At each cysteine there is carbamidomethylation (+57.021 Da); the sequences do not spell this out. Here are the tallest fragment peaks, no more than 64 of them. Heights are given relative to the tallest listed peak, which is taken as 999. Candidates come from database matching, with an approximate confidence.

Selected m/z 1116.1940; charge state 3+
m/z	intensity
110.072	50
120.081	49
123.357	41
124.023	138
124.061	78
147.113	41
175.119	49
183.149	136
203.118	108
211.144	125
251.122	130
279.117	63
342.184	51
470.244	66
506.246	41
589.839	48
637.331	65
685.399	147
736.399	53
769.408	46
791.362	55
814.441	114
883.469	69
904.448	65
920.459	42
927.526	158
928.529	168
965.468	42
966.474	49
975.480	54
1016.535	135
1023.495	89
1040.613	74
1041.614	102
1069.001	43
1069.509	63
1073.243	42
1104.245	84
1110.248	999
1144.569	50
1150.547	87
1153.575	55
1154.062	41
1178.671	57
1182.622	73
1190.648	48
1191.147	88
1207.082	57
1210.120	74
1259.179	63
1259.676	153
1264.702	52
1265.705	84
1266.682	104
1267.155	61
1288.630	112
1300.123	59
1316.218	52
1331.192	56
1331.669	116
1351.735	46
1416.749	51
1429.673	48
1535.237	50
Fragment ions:
120.081 → imm(F)
147.113 → y1
251.122 → a2
279.117 → b2
506.246 → y4
1023.495 → y25(3+)
1069.001 → y18(2+)
1069.509 → y18(2+) iso1
1150.547 → y19(2+)
1207.082 → y20(2+)
1288.630 → y11
1300.123 → y21(2+)
1429.673 → y23(2+)
Candidates, best first:
* FMPIMQWLYFDALECLPEDKEALTEEK | 90%
Formula: C153H228N32O46S3
Theoretical neutral mass: 3345.5648 Da
Backbone bonds with an ion: 9 of 26
Source protein: Ubiquitin-like modifier-activating enzyme 1 (Uba1, Q02053)
Position in protein: 417-443
Protein's organism: Mus musculus
Precursor neutral mass: 3345.560 Da

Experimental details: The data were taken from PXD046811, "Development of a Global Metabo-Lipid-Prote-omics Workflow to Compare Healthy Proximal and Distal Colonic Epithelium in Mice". Species of origin: Mus musculus. Conditions of this sample: genotype: wild type; health: healthy. Enzyme used for proteolysis: trypsin. Mass spectrometer Q Exactive HF-X, fragmentation HCD.